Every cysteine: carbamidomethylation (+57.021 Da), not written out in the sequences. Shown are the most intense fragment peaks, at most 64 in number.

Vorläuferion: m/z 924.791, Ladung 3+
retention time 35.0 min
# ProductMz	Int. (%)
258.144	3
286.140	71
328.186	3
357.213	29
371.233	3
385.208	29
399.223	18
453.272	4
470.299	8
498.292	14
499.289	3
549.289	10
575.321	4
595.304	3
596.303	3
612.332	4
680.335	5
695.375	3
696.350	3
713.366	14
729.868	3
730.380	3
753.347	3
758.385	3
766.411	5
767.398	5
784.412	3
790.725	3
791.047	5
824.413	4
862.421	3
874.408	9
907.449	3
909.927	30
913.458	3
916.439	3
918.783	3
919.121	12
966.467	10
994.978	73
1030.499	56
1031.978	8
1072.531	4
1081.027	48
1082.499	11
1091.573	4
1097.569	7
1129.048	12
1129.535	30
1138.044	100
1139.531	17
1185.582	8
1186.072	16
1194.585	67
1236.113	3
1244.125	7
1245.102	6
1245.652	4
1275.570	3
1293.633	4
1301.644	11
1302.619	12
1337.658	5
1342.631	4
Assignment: VADVLNTAGLACEVFDRVEPNPTER (0.99)
PTMs: only the fixed ones | Chemical formula: C118H190N34O41S | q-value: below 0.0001 | Protein's organism: Myxococcus xanthus | Order not fixed by the main ion series: V1-A2, T7-A8, F15-D16, R17-E19, P20-R25
Fragment annotation:
ion	m/z
a(3)	258.14
b(3)	286.14
int DVL	328.19
a(4)	357.21
b(4)	385.21
int ADVL	399.22
a(5)	470.30
b(5)	498.29
y(9)^2	549.29
b(6)-17	595.30
b(6)	612.33
y(11)^2	680.34
b(7)-18	695.38
b(7)-17	696.35
y(6)	713.37
y(12)^2	729.87
b(8)-18	766.41
b(8)-17	767.40
b(8)	784.41
b(9)-17	824.41
y(14)^2	874.41
b(17)-18^2	907.45
y(15)^2	909.93
prec-18^3	918.78
prec-17^3	919.12
y(16)^2	966.47
y(17)^2	994.98
b(19)^2	1030.50
y(19)^2	1081.03
y(9)	1097.57
y(20)-18^2	1129.05
y(20)-17^2	1129.54
y(20)^2	1138.04
b(12)	1185.58
y(21)-17^2	1186.07
y(21)^2	1194.59
y(22)^2	1244.13
y(23)^2	1301.64
y(11)-17	1342.63

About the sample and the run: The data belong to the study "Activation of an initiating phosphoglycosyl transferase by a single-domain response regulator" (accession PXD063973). Species of origin: Myxococcus xanthus DK 1622. Sample details: strain: DK1622 background; material: cells. Peptides were produced with trypsin as the protease. Spectra from Orbitrap Exploris 480, fragmentation method HCD.